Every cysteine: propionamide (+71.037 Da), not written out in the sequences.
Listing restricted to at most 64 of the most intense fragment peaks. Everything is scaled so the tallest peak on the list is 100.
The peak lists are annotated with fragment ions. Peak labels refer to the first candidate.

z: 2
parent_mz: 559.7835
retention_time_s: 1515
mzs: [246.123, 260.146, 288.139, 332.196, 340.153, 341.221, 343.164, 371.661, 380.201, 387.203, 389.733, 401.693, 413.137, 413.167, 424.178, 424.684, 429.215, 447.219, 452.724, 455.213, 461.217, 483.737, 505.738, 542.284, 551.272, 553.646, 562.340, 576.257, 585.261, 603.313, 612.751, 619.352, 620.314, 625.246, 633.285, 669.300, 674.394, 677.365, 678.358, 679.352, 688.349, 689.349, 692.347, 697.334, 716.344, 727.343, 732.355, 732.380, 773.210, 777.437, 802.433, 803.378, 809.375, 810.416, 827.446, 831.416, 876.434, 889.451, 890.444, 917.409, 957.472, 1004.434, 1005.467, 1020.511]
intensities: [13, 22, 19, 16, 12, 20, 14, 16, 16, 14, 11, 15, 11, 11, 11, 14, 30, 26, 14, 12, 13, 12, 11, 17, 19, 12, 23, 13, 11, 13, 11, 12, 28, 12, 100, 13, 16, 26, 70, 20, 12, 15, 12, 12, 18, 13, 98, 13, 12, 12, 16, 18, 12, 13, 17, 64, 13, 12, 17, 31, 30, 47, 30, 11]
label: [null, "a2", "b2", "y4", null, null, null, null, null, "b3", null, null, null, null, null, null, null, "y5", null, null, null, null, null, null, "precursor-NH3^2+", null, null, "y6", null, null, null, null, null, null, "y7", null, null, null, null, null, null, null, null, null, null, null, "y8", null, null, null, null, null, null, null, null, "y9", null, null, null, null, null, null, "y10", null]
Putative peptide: ICVVGEN[Deamidated]GAGK - confident, 98%
Modified residues: deamidation on N7; Formula: C46H79N13O17S; Explained intensity: 32%; Cleavages seen: 7 of 10; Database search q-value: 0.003; Taxon: Homo sapiens; Observed mass: 1117.552 Da; Order not fixed by the main ion series: G8-K11

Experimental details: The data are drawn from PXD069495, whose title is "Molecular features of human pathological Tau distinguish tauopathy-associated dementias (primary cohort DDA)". Organism(s): Homo sapiens. Sample conditions: material: cerebral cortex; clinical group: chronic traumatic encephalopathy; extract: sarkosyl-insoluble fraction. Peptides were generated by digestion with trypsin. Instrument | timsTOF Pro.